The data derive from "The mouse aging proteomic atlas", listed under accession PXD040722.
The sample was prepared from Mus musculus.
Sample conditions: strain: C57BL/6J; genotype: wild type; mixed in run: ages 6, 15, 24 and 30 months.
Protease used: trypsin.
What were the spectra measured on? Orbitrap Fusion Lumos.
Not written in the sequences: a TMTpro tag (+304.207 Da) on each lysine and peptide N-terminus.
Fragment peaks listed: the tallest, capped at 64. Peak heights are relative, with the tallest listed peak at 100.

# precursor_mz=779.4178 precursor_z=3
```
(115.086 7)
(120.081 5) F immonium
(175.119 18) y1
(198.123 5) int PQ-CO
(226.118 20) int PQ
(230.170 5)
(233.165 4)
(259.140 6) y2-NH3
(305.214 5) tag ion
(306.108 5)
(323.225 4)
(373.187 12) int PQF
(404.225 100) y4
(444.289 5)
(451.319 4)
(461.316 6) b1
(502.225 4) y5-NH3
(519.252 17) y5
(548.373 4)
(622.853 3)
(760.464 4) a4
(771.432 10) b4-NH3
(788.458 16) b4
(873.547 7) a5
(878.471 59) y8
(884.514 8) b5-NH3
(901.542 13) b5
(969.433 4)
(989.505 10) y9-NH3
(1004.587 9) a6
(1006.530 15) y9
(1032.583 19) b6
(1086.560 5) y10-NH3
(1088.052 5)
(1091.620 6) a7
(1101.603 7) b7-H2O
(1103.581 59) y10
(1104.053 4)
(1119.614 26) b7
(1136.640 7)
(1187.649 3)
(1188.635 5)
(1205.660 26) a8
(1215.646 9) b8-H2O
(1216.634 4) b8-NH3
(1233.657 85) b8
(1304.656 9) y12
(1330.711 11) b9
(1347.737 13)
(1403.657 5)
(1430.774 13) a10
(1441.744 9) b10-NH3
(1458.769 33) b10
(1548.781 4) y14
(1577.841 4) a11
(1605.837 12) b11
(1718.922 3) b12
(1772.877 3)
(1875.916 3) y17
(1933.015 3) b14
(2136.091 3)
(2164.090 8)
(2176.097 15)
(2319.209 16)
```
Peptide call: RPTELMSNPQFIVDGATR 0.99
Modified residues: only the fixed ones; Theoretical neutral mass: 2335.2279 Da; Precursor error: +1.6 ppm; Share of listed intensity explained: 84%; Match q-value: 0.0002; Protein match: Calpain-1 catalytic subunit (Capn1, O35350); Position in protein: 87-104; Taxon: Mus musculus; Order not shown by the fragments: P2-E4, G15-T17